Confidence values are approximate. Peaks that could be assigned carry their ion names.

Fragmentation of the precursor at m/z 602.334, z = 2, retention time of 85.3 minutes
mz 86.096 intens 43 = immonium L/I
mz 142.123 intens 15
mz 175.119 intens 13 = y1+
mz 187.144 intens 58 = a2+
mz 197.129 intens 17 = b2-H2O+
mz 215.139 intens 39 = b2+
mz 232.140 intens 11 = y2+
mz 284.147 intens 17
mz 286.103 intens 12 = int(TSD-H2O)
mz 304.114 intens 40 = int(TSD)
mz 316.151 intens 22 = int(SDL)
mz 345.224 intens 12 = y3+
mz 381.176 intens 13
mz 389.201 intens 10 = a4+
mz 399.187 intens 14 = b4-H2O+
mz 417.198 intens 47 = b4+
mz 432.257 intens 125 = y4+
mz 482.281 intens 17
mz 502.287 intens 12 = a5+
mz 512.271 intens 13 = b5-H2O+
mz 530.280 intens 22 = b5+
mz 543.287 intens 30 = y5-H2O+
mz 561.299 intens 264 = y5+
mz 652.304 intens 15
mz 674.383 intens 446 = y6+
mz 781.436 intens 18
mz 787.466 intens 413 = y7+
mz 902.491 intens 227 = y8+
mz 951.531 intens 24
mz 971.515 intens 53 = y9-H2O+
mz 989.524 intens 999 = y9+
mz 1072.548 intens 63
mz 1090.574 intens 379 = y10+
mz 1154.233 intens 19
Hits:
- ITSDLLESLGR - 0.99
Elemental formula: C51H90N14O19
Calculated mass: 1202.6507 Da
Explained intensity: 94%
Protein match: Periostin (Postn, Q62009)
Position in protein: 257-267
Observed mass: 1202.653 Da
Termini: one end was not made by the enzyme

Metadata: This sample is of Mus musculus origin. Dentaries cleaned, crushed, HCl-demineralised; pellet resuspended in ammonium bicarbonate/DTT/urea, trypsin digested; nano-LC C18 120 min gradient on Q Exactive, DDA top-10, label-free spectral counting. Conditions of this sample: strain: CBB6F1; material: mandible (dentary); genotype: wild type; treatment: post-mortem at 21 °C; time: 24 h post-mortem. Digestion was done with trypsin. Instrument | Q Exactive.